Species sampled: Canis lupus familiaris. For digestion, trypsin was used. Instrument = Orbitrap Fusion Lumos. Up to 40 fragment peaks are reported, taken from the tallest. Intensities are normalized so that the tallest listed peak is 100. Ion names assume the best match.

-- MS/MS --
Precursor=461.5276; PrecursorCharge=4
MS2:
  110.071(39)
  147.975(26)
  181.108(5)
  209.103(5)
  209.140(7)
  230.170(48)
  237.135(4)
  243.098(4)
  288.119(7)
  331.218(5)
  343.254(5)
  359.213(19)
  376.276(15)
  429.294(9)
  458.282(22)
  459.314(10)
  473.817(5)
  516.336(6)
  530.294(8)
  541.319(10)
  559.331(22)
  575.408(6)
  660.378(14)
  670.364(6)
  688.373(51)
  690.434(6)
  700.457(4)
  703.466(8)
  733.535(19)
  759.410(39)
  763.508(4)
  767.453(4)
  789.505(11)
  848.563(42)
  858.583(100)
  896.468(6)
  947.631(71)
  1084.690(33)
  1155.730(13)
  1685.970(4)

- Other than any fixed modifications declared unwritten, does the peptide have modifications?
  The answer is yes: a TMT 6/10/11-plex tag on the N-terminus, a TMT 6/10/11-plex tag on K9 and a TMT 6/10/11-plex tag on K10.

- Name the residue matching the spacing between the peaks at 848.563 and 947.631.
  Observed 99.068, residue mass 99.068, matched to valine (V).

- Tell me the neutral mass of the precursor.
  It is 1842.081 Da, since (m/z − 1.00728) × 4 gives that value.

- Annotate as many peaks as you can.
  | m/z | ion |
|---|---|
| 110.071 | H immonium |
| 181.108 | internal AH-CO |
| 209.103 | internal AH |
| 209.140 | internal HV-CO |
| 230.170 | intact tag |
| 237.135 | internal HV |
| 331.218 | a1 |
| 359.213 | b1 |
| 376.276 | y1 |
| 458.282 | b2 |
| 541.319 | b3-H2O |
| 559.331 | b3 |
| 660.378 | a4 |
| 670.364 | b4-H2O |
| 688.373 | b4 |
| 733.535 | y2 |
| 759.410 | b5 |
| 848.563 | y3 |
| 896.468 | b6 |
| 947.631 | y4 |
| 1084.690 | y5 |
| 1155.730 | y6 |

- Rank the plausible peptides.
  [TMT6plex]-EVTEAHVDK[TMT6plex]K[TMT6plex]
Certainty: 99%
Runners-up: none close

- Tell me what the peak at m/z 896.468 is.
  m/z 896.468 is assigned as b6, that is, the first 6 residues (EVTEAH), charge 1+.

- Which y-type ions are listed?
  y1, y2, y3, y4, y5 and y6.

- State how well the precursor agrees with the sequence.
  Referenced to the computed m/z of 461.5278, the error is -0.4 ppm.